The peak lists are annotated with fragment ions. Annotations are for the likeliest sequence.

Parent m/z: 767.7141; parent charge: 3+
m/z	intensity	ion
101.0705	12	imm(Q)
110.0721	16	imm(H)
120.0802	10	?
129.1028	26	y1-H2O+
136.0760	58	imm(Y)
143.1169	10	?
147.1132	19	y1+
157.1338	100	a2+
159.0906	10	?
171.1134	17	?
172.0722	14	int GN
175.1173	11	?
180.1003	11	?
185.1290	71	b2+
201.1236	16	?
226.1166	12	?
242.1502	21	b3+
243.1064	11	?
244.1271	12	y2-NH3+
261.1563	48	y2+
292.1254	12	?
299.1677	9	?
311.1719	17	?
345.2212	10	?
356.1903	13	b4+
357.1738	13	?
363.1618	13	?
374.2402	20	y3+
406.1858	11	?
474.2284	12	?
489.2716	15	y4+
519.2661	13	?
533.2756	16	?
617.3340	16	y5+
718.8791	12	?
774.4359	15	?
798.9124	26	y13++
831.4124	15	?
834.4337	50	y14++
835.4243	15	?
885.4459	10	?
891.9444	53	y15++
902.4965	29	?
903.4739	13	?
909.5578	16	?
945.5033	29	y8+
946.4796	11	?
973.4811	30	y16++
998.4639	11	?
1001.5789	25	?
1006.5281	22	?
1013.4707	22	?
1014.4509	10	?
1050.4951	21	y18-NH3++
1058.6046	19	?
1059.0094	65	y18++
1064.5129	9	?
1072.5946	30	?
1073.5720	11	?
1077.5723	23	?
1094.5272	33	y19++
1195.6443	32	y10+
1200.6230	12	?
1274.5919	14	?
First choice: LAGNYDAC[Carbamidomethyl]LQHLNTLQDINK (near certain)
Calculated monoisotopic mass: 2300.1219 Da
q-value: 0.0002
From protein: CCR4-NOT transcription complex subunit 10 (CNOT10, Q5ZIW2)
Protein's organism: Gallus gallus
Precursor neutral mass: 2300.120 Da
Cleavage: one end was not made by the enzyme

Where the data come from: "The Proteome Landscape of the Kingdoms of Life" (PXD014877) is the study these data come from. Proteolysis was carried out with trypsin. Mass spectrometer: Q Exactive. Fragmentation method: HCD.